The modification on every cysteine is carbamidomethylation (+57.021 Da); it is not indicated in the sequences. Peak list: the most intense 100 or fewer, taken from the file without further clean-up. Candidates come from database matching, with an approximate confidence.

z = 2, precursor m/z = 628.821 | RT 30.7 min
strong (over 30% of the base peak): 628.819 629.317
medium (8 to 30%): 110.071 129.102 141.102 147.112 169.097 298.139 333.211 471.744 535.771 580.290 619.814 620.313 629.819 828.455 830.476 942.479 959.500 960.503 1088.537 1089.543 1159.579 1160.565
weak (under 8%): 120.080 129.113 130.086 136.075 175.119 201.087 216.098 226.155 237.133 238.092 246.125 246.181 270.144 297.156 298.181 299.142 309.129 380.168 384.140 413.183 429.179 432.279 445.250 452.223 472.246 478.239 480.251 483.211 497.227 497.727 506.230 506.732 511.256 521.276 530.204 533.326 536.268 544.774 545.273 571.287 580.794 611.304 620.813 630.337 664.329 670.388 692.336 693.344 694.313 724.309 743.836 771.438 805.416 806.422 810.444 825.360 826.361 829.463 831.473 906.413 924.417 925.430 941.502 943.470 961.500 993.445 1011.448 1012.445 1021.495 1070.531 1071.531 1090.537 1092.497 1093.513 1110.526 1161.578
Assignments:
imm(H)	110.071
y1-18	129.102
y1-17	130.086
a2	141.102
y1	147.112
b2	169.097
internal-AE	201.087
y2	246.181
a3	270.144
b3	298.139
b3 M+1	299.142
y3	333.211
b8^2+	413.183
b4	429.179
y4	432.279
y9-17^2+	471.744
y9-17^2+ M+1	472.246
y9^2+	480.251
b10-18^2+	497.227
b10-18^2+ M+1	497.727
b10^2+	506.230
b10^2+ M+1	506.732
y5	533.326
y10-18^2+	535.771
y10-18^2+ M+1	536.268
y10^2+	544.774
y10^2+ M+1	545.273
y11-18^2+	571.287
y11^2+	580.290
y11^2+ M+1	580.794
p-18^2+	619.814
p-17^2+	620.313
p-17^2+ M+1	620.813
p^2+	628.819
p^2+ M+1	629.317
p^2+ M+2	629.819
y6	670.388
b7	724.309
y7	771.438
y8-18	810.444
b8	825.360
b8 M+1	826.361
y8	828.455
y8 M+1	829.463
b9-18	906.413
b9	924.417
y9-18	941.502
y9-17	942.479
y9	959.500
y9 M+1	960.503
y9 M+2	961.500
b10-18	993.445
b10	1011.448
b10 M+1	1012.445
y10-18	1070.531
y10-18 M+1	1071.531
y10	1088.537
y10 M+1	1089.543
b11-18	1092.497
b11	1110.526
y11	1159.579
Best candidate: PAEMGTHTVSVK
Conf.: 99%
Other candidates: none in contention
Mods: none
Chemical formula: C53H89N15O18S
Calculated monoisotopic mass: 1255.6231 Da
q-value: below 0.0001
Source protein: Filamin-A (FLNA, P21333)
Residues: 2204-2215
Precursor neutral mass: 1255.627 Da
Cleavage: one end was not made by the enzyme

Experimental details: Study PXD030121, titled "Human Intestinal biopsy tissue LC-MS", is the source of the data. Material from Homo sapiens was analysed. Experimental condition: material: colon biopsy tissue; clinical group: severe ulcerative colitis; treatment: none (no infliximab history). Digestion protease: trypsin. Instrument: Orbitrap Exploris 480, HCD.